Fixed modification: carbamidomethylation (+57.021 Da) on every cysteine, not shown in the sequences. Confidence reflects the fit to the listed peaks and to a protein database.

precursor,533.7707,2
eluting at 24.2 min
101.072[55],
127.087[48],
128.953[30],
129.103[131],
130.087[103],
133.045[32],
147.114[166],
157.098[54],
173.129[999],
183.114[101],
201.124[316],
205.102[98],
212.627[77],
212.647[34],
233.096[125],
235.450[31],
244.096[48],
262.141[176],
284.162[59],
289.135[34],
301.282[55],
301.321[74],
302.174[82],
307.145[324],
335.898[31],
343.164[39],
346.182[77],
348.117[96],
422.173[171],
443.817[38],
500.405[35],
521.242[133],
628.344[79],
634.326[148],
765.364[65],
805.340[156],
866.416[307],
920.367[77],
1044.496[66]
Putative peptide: TVTMIVDCK, 0.99
Modified residues: only the fixed ones | Theoretical neutral mass: 1065.5199 Da | Precursor error: +6.6 ppm | Matched intensity: 73% | Bond coverage: 7 of 8 | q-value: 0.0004 | Organism: Homo sapiens
Annotation:
101.072[55] = unassigned,
127.087[48] = unassigned,
128.953[30] = unassigned,
129.103[131] = y1-H2O,
130.087[103] = y1-NH3,
133.045[32] = C(cam) immonium,
147.114[166] = y1,
157.098[54] = unassigned,
173.129[999] = a2,
183.114[101] = b2-H2O,
201.124[316] = b2,
205.102[98] = TM-CO internal,
212.627[77] = unassigned,
212.647[34] = unassigned,
233.096[125] = TM internal,
235.450[31] = unassigned,
244.096[48] = unassigned,
262.141[176] = unassigned,
284.162[59] = b3-H2O,
289.135[34] = y2-H2O,
301.282[55] = unassigned,
301.321[74] = unassigned,
302.174[82] = b3,
307.145[324] = y2,
335.898[31] = unassigned,
343.164[39] = unassigned,
346.182[77] = TMI internal,
348.117[96] = unassigned,
422.173[171] = y3,
443.817[38] = unassigned,
500.405[35] = unassigned,
521.242[133] = y4,
628.344[79] = unassigned,
634.326[148] = y5,
765.364[65] = y6,
805.340[156] = unassigned,
866.416[307] = y7,
920.367[77] = unassigned,
1044.496[66] = unassigned

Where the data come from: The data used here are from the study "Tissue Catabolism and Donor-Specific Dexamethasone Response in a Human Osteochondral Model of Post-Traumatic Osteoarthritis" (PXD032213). The analysed material came from Homo sapiens. Protease for the digest: trypsin. Recorded with HCD fragmentation (instrument: Q Exactive HF-X).